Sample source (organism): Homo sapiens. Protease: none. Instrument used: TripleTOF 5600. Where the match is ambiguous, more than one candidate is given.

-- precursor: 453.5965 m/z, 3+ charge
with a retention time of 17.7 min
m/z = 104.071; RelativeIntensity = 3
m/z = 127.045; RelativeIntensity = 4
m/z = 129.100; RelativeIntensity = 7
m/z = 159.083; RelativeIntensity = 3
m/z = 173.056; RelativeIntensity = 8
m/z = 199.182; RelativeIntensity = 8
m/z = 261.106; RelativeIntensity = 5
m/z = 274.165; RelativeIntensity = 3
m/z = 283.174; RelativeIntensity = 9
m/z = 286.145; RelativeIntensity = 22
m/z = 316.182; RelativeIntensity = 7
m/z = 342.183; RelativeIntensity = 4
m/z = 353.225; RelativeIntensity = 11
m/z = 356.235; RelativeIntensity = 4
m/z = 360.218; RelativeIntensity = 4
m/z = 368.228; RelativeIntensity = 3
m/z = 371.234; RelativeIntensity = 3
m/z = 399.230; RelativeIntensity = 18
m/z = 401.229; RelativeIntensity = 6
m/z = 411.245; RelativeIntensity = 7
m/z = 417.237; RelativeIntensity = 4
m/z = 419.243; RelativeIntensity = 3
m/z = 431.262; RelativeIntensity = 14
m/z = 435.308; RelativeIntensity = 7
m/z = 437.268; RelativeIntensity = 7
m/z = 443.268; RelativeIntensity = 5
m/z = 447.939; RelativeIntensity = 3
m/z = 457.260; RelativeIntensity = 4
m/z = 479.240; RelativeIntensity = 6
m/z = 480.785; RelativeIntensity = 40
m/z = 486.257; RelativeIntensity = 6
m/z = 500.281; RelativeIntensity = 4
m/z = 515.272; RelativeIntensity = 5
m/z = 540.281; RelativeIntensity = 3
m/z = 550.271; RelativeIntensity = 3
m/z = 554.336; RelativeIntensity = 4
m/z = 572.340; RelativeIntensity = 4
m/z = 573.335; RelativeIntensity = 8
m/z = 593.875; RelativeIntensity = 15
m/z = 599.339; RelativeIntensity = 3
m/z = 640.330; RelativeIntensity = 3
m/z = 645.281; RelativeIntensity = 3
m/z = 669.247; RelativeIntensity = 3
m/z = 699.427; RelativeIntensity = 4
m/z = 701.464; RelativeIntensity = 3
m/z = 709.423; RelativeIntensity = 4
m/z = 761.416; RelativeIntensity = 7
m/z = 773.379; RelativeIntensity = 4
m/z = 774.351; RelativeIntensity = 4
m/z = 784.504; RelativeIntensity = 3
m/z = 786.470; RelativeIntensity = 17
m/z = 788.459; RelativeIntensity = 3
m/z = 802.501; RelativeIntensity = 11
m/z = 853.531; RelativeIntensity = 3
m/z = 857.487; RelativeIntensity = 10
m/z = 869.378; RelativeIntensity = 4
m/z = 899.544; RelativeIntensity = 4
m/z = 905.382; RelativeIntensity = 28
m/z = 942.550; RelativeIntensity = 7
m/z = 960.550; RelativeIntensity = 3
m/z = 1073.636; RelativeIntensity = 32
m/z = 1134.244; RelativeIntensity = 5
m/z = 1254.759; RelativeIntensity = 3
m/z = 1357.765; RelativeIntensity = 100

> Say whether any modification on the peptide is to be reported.
Nope.

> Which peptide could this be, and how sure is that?
GDLISATKAAAGKVG (0.99)

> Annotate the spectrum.
173.056  b2
286.145  b3
356.235  internal-AGKV
360.218  y4
371.234  a4
399.230  b4
431.262  y5
437.268  y10^2
480.785  y11^2
486.257  b5
500.281  b11^2
573.335  y7
593.875  y13^2
640.330  b7-H2O
784.504  y9-H2O
786.470  b8
802.501  y9
857.487  b9
942.550  y11-H2O
960.550  y11
1073.636  y12

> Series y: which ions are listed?
y4, y5, y7, y9, y10, y11, y12 and y13.

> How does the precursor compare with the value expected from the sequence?
A theoretical m/z of 453.5928 puts the error at +8.2 ppm.

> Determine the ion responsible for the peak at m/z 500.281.
Peak at m/z 500.281, assigned b11^2: the first 11 residues (GDLISATKAAA), charge 2+.